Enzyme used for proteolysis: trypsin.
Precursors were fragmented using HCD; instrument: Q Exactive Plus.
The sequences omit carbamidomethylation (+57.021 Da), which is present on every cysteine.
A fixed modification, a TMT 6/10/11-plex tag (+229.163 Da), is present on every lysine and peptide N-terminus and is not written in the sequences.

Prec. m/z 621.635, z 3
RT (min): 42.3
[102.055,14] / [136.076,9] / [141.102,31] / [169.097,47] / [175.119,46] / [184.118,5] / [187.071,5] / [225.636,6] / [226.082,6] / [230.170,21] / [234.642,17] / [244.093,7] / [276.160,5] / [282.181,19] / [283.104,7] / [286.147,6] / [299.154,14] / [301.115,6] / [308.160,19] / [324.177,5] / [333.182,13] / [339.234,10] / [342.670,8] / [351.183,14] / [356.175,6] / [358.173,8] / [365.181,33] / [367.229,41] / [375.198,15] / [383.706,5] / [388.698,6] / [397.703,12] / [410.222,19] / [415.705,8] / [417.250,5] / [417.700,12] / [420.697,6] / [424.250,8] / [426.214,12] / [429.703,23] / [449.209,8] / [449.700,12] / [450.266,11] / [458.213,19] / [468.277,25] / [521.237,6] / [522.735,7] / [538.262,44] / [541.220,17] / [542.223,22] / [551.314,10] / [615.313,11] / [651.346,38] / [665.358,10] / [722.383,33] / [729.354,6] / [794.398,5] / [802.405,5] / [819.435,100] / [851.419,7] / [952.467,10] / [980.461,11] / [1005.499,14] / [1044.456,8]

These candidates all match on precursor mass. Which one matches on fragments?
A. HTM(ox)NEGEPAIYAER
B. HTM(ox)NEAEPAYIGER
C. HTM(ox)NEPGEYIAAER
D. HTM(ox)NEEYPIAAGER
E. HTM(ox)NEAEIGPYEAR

Option: A; peptide: HTM(ox)NEGEPAIYAER. b and y ions matched to peaks: 20 for A, 11 for B, 15 for C, 11 for D and 13 for E.

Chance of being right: 99%
Fragment annotation: 819.435 is y7 | 169.097 is internal-PA | 175.119 is y1 | 538.262 is y4 | 367.229 is b1 | 651.346 is y5 | 722.383 is y6 | 365.181 is b4^2 | 141.102 is internal-PA-CO | 468.277 is b2 | 429.703 is b5^2 | 230.170 is whole tag | 282.181 is internal-PAI | 458.213 is b6^2 | 410.222 is y7^2 | 308.160 is b3^2 | 234.642 is b2^2 | 375.198 is y3 | 299.154 is b3-H2O^2 | 102.055 is imm E | 1005.499 is y9 | 449.700 is b6-NH3^2 | 615.313 is b3 | 980.461 is b7-CH4SO | 450.266 is b2-H2O | 339.234 is a1 | 551.314 is b3-CH4SO | 665.358 is b4-CH4SO | 136.076 is imm Y | 1044.456 is b7 | 358.173 is y3-NH3 | 449.209 is b6-H2O^2 | 851.419 is b6-CH4SO | 244.093 is internal-NE | 283.104 is internal-NEG-H2O | 522.735 is b7^2 | 356.175 is b4-H2O^2 | 225.636 is b2-H2O^2 | 729.354 is b4 | 521.237 is y4-NH3 | 226.082 is internal-NE-H2O | 420.697 is b5-H2O^2 | 301.115 is internal-NEG | 286.147 is y2-H2O | 187.071 is internal-EG | 802.405 is y7-NH3 | 794.398 is b5-CH4SO | 184.118 is b1^2